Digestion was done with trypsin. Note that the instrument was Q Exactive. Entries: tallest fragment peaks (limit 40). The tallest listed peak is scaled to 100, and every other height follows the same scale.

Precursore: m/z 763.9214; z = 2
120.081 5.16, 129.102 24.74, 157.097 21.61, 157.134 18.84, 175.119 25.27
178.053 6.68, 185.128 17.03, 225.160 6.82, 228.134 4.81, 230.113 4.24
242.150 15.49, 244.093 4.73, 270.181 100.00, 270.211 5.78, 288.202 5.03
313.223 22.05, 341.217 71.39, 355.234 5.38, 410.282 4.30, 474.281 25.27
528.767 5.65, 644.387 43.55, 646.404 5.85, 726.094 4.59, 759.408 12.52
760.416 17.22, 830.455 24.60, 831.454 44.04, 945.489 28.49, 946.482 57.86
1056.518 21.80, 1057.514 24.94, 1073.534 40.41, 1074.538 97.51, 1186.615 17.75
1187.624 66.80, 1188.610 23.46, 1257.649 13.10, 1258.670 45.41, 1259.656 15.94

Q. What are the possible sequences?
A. GVLAIQDADGIWLR
Estimated probability: 0.99

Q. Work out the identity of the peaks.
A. 175.119 [y(1)], 288.202 [y(2)], 474.281 [y(3)], 644.387 [y(5)], 759.408 [y(6)], 830.455 [y(7)], 945.489 [y(8)], 1073.534 [y(9)], 1186.615 [y(10)], 1257.649 [y(11)], 157.097 [b(2)], 270.181 [b(3)], 341.217 [b(4)], 1056.518 [y(9)-NH3], 129.102 [a(2)], 313.223 [a(4)], 157.134 [int(LA-CO)], 185.128 [int(LA)], 242.150 [int(IQ)], 244.093 [int(QD)], 1057.514 [y(9)-NH3 iso1]

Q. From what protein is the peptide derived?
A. ESX secretion-associated protein EspG (RAM_44890, A0A9R0UE16), residues 104 to 117.

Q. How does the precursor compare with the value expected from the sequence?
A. With a calculated m/z of 763.9199, the error comes to +1.9 ppm.

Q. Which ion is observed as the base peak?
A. m/z: 270.181 | Ion: b(3) | Description: the first 3 residues (GVL), charge 1+

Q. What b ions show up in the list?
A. b2, b3 and b4.